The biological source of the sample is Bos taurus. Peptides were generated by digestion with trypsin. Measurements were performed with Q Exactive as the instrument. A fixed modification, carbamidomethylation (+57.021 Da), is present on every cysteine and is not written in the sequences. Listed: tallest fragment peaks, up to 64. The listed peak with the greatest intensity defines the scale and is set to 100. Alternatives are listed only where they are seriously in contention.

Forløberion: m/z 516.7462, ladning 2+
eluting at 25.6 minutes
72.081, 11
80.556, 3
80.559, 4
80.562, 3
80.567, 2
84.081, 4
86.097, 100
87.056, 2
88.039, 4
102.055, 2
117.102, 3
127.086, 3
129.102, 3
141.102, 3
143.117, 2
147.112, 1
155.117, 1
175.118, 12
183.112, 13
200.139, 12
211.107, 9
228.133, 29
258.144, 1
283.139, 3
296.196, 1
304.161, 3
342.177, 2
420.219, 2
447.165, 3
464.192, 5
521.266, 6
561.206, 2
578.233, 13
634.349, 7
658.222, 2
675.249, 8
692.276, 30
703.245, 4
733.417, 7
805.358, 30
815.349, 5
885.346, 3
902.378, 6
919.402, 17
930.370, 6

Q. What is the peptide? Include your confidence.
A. ININNCER
Conf.: 99%
Also possible: none in contention

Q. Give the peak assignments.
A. y1 (175.118) | y2 (304.161) | y3 (464.192) | y4 (578.233) | y5 (692.276) | y6 (805.358) | y7 (919.402) | b2 (228.133) | y3-NH3 (447.165) | y4-NH3 (561.206) | y5-NH3 (675.249) | y7-NH3 (902.378) | b2-NH3 (211.107) | a2 (200.139) | int NIN (342.177) | L/I immonium (86.097) | N immonium (87.056) | E immonium (102.055)